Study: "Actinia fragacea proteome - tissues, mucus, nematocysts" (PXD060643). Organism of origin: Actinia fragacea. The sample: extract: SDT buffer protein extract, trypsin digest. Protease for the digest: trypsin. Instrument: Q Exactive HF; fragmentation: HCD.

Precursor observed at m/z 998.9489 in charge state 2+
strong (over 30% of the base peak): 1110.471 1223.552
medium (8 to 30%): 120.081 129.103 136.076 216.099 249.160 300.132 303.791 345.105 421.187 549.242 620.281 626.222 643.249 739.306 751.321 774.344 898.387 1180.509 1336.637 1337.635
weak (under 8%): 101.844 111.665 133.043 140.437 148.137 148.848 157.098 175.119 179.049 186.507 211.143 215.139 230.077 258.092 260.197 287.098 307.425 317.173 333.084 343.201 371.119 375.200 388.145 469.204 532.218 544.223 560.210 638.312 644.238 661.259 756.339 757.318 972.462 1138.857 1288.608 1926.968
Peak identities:
1110.471,y9
1223.552,y10
620.281,y5
898.387,y7
129.103,y1-H2O
421.187,y3
120.081,imm. F
549.242,y4
774.344,b7
1337.635,y11 isotope
1336.637,y11
643.249,b6-H2O
751.321,y6
216.099,b2
756.339,b7-H2O
757.318,b7-NH3
133.043,imm. C(cam)
532.218,y4-NH3
661.259,b6
644.238,b6-NH3
287.098,NGD internal
388.145,b4
333.084,GDC[Carbamidomethyl] internal
371.119,b4-NH3
211.143,LP internal
First choice: TNGDC[Carbamidomethyl]LLLPDFMAQNC[Carbamidomethyl]K (99%)
Modifications: carbamidomethylation on C5 and carbamidomethylation on C16
Formula: C83H133N23O28S3
Error: -1.0 ppm
Explained intensity: 58%
Bond coverage: 10 of 16
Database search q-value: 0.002
Precursor neutral mass: 1995.883 Da
Stretches of unproven order: T1-N2, G3-D4, C5-L6, P9-D10, N15-K17